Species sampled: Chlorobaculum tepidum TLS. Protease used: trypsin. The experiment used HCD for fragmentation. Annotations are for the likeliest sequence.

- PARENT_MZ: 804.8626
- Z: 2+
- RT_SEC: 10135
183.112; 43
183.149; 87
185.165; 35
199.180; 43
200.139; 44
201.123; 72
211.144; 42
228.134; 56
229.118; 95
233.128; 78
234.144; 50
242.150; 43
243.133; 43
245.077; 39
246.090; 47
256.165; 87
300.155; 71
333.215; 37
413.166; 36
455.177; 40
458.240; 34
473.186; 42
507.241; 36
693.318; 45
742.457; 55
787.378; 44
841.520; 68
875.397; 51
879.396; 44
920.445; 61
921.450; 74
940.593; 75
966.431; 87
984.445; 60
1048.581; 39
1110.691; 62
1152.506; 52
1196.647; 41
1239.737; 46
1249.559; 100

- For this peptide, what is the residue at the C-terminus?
  That is lysine (K).

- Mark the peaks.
  234.144 [y2 +SK], 507.241 [y5 +SDA], 693.318 [y6 +W], 879.396 [y7 +W], 966.431 [y8 +S], 1152.506 [y9 +W], 1249.559 [y10 +P], 229.118 [b2 +ID], 201.123 [a2]

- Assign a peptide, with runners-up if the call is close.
  IDMPWSWWSDASK
Assignment confidence: 0.99
Also possible: none

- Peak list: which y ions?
  y2, y5, y6, y7, y8, y9 and y10.

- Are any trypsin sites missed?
  None present.

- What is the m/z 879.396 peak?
  That's y7 at m/z 879.396, in other words the last 7 residues (WWSDASK), charge 1+.